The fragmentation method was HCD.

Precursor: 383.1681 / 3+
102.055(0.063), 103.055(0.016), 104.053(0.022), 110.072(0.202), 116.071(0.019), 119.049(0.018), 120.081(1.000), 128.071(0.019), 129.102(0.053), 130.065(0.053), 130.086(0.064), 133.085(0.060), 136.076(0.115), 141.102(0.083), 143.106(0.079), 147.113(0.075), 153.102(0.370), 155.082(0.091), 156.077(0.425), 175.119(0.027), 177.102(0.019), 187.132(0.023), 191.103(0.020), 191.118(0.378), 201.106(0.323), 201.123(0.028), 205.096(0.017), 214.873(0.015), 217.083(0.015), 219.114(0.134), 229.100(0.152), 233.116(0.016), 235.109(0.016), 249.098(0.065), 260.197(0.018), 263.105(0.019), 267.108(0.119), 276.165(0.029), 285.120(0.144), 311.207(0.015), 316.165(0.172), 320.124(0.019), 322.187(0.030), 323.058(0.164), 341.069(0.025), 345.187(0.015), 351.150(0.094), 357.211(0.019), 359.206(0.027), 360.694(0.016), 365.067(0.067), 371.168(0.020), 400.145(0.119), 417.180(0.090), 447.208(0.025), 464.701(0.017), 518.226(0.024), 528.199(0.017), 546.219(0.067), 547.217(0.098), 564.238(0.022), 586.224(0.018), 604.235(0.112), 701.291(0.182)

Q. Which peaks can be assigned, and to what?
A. [(156.077, "y1 +H"), (285.120, "y2 +E"), (400.145, "y3 +D"), (547.217, "y4 +F"), (604.235, "y5 +G"), (701.291, "y6 +P"), (351.150, "y6++"), (219.114, "b2 +AF"), (316.165, "b3 +P"), (447.208, "b4 +M"), (267.108, "y2-H2O"), (586.224, "y5-H2O"), (201.106, "b2-H2O"), (191.118, "a2"), (155.082, "internal PG"), (177.102, "internal GF-CO"), (205.096, "internal GF"), (229.100, "internal PM"), (235.109, "internal FD-CO"), (263.105, "internal FD"), (320.124, "internal GFD"), (417.180, "internal PGFD"), (546.219, "internal PGFDE"), (102.055, "immonium E"), (104.053, "immonium M"), (110.072, "immonium H"), (120.081, "immonium F")]

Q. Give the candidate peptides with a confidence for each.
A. {"AFPMPGFDEH": "99%"}

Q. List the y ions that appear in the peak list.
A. y1, y2, y3, y4, y5 and y6.

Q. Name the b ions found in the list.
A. b2, b3 and b4.